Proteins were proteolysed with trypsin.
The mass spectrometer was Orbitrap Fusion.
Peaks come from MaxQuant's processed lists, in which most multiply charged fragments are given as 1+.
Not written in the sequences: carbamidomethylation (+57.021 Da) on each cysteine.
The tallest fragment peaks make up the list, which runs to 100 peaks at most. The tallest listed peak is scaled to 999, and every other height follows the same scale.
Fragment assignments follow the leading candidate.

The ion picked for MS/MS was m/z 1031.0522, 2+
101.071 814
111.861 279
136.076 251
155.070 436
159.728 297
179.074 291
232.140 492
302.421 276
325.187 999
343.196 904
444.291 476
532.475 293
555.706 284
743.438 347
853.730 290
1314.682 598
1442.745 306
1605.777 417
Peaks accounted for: Q immonium at 101.07, Y immonium at 136.08, y2 at 232.14, b3-H2O at 325.19, b3 at 343.20, y4 at 444.29, y7 at 743.44, y14 at 1442.75
Proposed sequence: ITQIYEGTNGIQALDLVGR
Posterior probability: 90%
Mods: none
Monoisotopic mass: 2060.0902 Da
Precursor mass error: -0.2 ppm
Intensity explained: 57%
Backbone bonds with an ion: 5 of 18
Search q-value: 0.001
Neutral mass: 2060.090 Da